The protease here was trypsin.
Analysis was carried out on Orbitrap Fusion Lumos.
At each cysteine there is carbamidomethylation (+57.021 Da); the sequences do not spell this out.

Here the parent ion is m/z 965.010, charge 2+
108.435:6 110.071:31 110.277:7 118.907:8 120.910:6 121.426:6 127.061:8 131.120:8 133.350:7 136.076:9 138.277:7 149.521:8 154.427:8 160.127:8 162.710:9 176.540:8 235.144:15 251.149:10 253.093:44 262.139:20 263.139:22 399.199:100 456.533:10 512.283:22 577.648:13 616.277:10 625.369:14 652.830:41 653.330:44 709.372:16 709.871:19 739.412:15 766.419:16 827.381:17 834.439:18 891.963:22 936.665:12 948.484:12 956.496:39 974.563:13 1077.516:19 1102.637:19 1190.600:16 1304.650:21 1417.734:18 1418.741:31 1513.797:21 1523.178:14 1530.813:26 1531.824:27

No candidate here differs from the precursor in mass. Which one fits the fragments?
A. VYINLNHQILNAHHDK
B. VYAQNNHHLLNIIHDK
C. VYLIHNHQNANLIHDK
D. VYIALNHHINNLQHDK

(B)
Matched b and y ions: 6 for A, 17 for B, 14 for C and 6 for D.

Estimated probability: 0.99
Fragment assignments:
| m/z | ion |
|---|---|
| 110.07 | immonium H |
| 136.08 | immonium Y |
| 235.14 | a_2 |
| 251.15 | int(HL) |
| 253.09 | int(HD) |
| 262.14 | y_2 |
| 263.14 | b_2 |
| 399.20 | y_3 |
| 512.28 | y_4 |
| 625.37 | y_5 |
| 652.83 | b_11^2+ |
| 653.33 | b_11^2+ 13C |
| 709.37 | b_12^2+ |
| 709.87 | b_12^2+ 13C |
| 739.41 | y_6 |
| 827.38 | b_7 |
| 834.44 | b_14^2+ |
| 891.96 | b_15^2+ |
| 956.50 | precursor-17^2+ |
| 1077.52 | b_9 |
| 1102.64 | y_9 |
| 1190.60 | b_10 |
| 1304.65 | b_11 |
| 1417.73 | b_12 |
| 1513.80 | b_13-17 |
| 1530.81 | b_13 |
| 1531.82 | b_13 13C |